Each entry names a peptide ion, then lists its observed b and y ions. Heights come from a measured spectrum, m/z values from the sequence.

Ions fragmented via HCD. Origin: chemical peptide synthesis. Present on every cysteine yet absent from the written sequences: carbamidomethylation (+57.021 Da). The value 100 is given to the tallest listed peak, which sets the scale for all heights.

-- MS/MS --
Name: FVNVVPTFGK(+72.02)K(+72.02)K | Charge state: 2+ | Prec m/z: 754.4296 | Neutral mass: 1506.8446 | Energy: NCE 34
peak         peak_mz      intensity    Annotation
1            147.113      4            y1
2            247.144      23           b2
3            347.229      11           y2
4            361.187      60           b3
5            460.255      27           b4
6            475.271      2            y7++
7            547.345      6            y3
8            559.324      2            b5
9            574.340      1            y9++
10           604.366      11           y4
11           751.435      12           y5
12           852.483      6            y6
13           949.535      100          y7
14           1048.604     22           y8
15           1147.672     5            y9
16           1261.715     5            y10

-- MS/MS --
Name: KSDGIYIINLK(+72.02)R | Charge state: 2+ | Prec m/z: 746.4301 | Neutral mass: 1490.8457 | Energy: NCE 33
peak         peak_mz      intensity    Annotation
1            175.119      23           y1
2            216.134      7            b2
3            331.161      17           b3
4            375.235      5            y2
5            388.183      4            b4
6            488.319      6            y3
7            501.267      15           b5
8            602.362      24           y4
9            664.330      9            b6
10           715.446      45           y5
11           777.414      7            b7
12           828.530      43           y6
13           890.498      5            b8
14           991.594      100          y7
15           1004.541     2            b9
16           1104.678     8            y8
17           1117.625     2            b10
18           1161.699     36           y9
19           1276.726     31           y10
20           1363.758     55           y11

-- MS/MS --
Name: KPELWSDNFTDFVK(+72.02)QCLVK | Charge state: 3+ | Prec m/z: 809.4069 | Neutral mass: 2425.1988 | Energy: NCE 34
peak         peak_mz      intensity    Annotation
1            147.113      88           y1
2            226.155      19           b2
3            246.181      30           y2
4            355.198      17           b3
5            359.265      18           y3
6            468.282      30           b4
7            485.735      11           b8++
8            559.269      8            b9++
9            654.361      35           b5
10           740.841      5            b12++
11           741.393      17           b6
12           856.420      41           b7
13           970.463      100          b8
14           1117.531     38           b9
15           1218.579     13           b10
16           1333.606     66           b11
17           1480.674     24           b12
18           1579.743     26           b13

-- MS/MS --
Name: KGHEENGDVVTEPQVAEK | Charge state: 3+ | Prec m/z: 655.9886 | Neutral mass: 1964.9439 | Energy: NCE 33
peak         peak_mz      intensity    Annotation
1            147.113      13           y1
2            186.124      1            b2
3            276.155      3            y2
4            323.183      3            b3
5            336.190      14           y6++
6            347.193      14           y3
7            348.159      3            b6++
8            376.670      3            b7++
9            434.183      66           b8++
10           446.261      14           y4
11           452.225      2            b4
12           483.717      34           b9++
13           533.252      5            b10++
14           574.320      4            y5
15           581.268      4            b5
16           583.775      3            b11++
17           636.328      3            y12++
18           648.297      1            b12++
19           671.372      100          y6
20           695.311      3            b6
21           752.332      4            b7
22           800.415      14           y7
23           867.359      70           b8
24           901.463      64           y8
25           966.428      72           b9
26           1000.531     18           y9
27           1065.496     16           b10
28           1099.599     2            y10
29           1166.544     2            b11
30           1295.586     4            b12

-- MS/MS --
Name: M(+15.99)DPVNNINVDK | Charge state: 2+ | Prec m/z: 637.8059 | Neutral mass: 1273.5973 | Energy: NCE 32
peak         peak_mz      intensity    Annotation
1            147.113      100          y1
2            262.140      35           y2
3            263.070      66           b2
4            360.122      10           b3
5            361.208      12           y3
6            408.714      1            y7++
7            459.191      3            b4
8            475.251      32           y4
9            506.775      62           y9++
10           564.288      4            y10++
11           588.335      14           y5
12           687.277      6            b6
13           702.378      20           y6
14           816.421      49           y7
15           915.489      14           y8
16           1012.542     89           y9
17           1013.472     1            b9
18           1127.569     6            y10

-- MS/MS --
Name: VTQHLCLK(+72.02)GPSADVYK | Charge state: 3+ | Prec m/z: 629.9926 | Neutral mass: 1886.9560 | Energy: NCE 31
peak         peak_mz      intensity    Annotation
1            147.113      29           y1
2            201.123      62           b2
3            310.176      19           y2
4            329.182      8            b3
5            390.200      18           y7++
6            409.245      18           y3
7            418.711      6            y8++
8            466.241      14           b4
9            518.769      13           y9++
10           524.271      11           y4
11           555.292      4            b9++
12           579.325      19           b5
13           595.309      26           y5
14           682.341      23           y6
15           739.356      23           b6
16           740.367      2            b13++
17           779.393      35           y7
18           836.415      100          y8
19           1036.531     16           y9
20           1109.577     15           b9
21           1149.615     1            y10
22           1206.630     1            b10

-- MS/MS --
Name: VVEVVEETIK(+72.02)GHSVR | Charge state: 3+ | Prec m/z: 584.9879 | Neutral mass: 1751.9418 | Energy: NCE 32
peak         peak_mz      intensity    Annotation
1            175.119      63           y1
2            199.144      59           b2
3            274.187      4            y2
4            278.154      1            y5++
5            328.187      36           b3
6            361.219      15           y3
7            378.212      5            y6++
8            427.255      7            b4
9            434.754      2            y7++
10           485.277      5            y8++
11           498.278      3            y4
12           549.799      10           y9++
13           555.300      34           y5
14           614.320      23           y10++
15           663.854      16           y11++
16           713.388      10           y12++
17           755.416      35           y6
18           777.910      100          y13++
19           784.409      1            b7
20           827.444      12           y14++
21           868.500      12           y7
22           885.456      1            b8
23           969.548      10           y8
24           1098.590     10           y9
25           1227.633     15           y10
26           1326.701     6            y11

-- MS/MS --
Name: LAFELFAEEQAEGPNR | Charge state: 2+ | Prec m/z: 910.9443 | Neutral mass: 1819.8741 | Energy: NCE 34
peak         peak_mz      intensity    Annotation
1            175.119      100          y1
2            185.128      17           b2
3            332.197      10           b3
4            386.215      11           y3
5            443.236      29           y4
6            461.239      18           b4
7            572.279      12           y5
8            643.316      12           y6
9            771.374      10           y7
10           900.417      12           y8
11           921.472      10           b8
12           1029.460     22           y9
13           1100.497     24           y10
14           1178.573     13           b10

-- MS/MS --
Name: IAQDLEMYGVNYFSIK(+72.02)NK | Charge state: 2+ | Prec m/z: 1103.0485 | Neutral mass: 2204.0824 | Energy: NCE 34
peak         peak_mz      intensity    Annotation
1            147.113      10           y1
2            185.128      18           b2
3            261.156      33           y2
4            313.187      16           b3
5            428.214      40           b4
6            461.272      100          y3
7            574.356      31           y4
8            661.388      73           y5
9            670.341      10           b6
10           808.456      44           y6
11           964.444      4            b8
12           971.520      23           y7
13           1085.563     39           y8
14           1184.631     11           y9
15           1241.652     61           y10
16           1404.716     37           y11
17           1535.756     28           y12
18           1664.799     14           y13

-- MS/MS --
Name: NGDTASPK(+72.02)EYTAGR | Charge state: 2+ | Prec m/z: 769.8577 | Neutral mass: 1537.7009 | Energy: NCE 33
peak         peak_mz      intensity    Annotation
1            172.072      1            b2
2            175.119      5            y1
3            232.140      5            y2
4            303.178      6            y3
5            388.146      1            b4
6            404.225      10           y4
7            448.727      2            y7++
8            497.254      26           y8++
9            540.770      6            y9++
10           567.289      17           y5
11           696.331      17           y6
12           896.447      9            y7
13           993.500      100          y8
14           1080.532     63           y9
15           1151.569     22           y10
16           1252.617     5            y11

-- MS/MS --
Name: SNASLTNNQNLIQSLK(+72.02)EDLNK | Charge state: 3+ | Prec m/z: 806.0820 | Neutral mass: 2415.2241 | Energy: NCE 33
peak         peak_mz      intensity    Annotation
1            131.081      1            y2++
2            147.113      20           y1
3            202.082      69           b2
4            261.156      35           y2
5            273.119      36           b3
6            360.151      14           b4
7            374.240      22           y3
8            409.716      6            y6++
9            466.258      5            y7++
10           473.235      11           b5
11           489.267      40           y4
12           573.804      4            y9++
13           574.283      7            b6
14           618.309      58           y5
15           630.346      2            y10++
16           688.326      3            b7
17           802.369      6            b8
18           818.425      77           y6
19           930.428      12           b9
20           931.509      33           y7
21           964.490      3            b17++
22           1018.542     100          y8
23           1044.470     28           b10
24           1146.600     92           y9
25           1157.555     31           b11
26           1259.684     46           y10
27           1270.639     6            b12
28           1372.768     9            y11
29           1486.811     9            y12
30           1598.813     2            b15

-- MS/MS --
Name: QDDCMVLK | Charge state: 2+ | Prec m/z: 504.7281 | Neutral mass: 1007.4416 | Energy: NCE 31
peak         peak_mz      intensity    Annotation
1            147.113      100          y1
2            244.093      9            b2
3            260.197      67           y2
4            325.672      5            y5++
5            359.120      14           b3
6            359.265      23           y3
7            383.185      2            y6++
8            440.699      1            y7++
9            490.306      19           y4
10           519.150      1            b4
11           650.191      2            b5
12           650.336      15           y5
13           765.363      14           y6
14           862.343      3            b7
15           880.390      9            y7

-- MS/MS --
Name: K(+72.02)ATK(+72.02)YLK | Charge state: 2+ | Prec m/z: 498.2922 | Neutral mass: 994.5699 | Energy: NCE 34
peak         peak_mz      intensity    Annotation
1            147.113      48           y1
2            260.197      26           y2
3            272.160      24           b2
4            287.166      1            b4++
5            362.716      1            y5++
6            373.208      31           b3
7            423.260      35           y3
8            573.324      10           b4
9            623.376      24           y4
10           724.424      100          y5
11           736.388      5            b5
12           795.461      90           y6
13           849.472      2            b6